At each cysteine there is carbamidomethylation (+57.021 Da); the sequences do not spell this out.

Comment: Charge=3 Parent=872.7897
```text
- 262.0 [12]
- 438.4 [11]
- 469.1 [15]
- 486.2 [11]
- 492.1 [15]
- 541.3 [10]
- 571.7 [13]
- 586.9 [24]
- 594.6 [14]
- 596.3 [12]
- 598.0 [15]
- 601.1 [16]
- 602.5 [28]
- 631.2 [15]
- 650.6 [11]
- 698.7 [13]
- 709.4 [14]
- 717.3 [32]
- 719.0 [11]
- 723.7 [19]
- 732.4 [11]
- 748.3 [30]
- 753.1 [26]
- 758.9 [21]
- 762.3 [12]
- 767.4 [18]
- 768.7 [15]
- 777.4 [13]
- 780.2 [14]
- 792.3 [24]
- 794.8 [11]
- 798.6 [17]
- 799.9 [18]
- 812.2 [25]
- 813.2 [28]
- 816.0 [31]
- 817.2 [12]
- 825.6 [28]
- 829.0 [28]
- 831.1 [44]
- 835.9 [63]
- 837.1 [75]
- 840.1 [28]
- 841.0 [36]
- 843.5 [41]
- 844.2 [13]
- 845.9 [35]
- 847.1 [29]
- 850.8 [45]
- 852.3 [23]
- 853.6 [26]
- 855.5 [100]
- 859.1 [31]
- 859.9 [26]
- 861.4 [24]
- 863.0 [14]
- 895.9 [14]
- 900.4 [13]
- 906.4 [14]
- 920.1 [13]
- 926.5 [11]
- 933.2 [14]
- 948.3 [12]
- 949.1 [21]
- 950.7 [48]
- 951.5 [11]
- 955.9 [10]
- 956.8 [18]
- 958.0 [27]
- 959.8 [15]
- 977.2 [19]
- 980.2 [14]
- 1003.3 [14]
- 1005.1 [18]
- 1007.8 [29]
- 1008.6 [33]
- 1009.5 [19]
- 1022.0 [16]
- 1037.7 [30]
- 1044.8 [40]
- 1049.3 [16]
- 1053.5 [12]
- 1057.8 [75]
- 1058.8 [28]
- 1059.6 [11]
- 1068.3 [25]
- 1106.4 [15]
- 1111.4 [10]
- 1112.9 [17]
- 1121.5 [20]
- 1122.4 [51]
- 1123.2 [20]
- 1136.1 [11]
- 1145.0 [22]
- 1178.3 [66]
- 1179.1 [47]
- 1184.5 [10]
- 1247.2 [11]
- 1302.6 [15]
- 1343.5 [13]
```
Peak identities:
y16++	837.1
y18++	950.7
y20++	1057.8
y21++	1121.5
y21+++	748.3
b6	717.3
b8-H2O	926.5
b2 or y2	262.0
y22++ or b22++	1178.3
Rank 1: NM(ox)IQVDLNGTTLQYPVKSAHGASR, 0.99
Calculated mass: 2615.3126 Da; Precursor error: +13.2 ppm; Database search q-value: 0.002; Neutral mass: 2615.347 Da; Residues whose order the peaks leave open: N1-I3, V5-D6, L7-N8, G9-R24

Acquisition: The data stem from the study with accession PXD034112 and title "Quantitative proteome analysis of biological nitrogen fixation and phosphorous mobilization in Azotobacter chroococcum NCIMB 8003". Sample conditions: organism: Azotobacter chroococcum; strain: NCIMB 8003; material: cells. Protease used: trypsin. Run on Orbitrap Fusion, fragmented with CID. Fragment masses are of low resolution, good to about 0.5 m/z.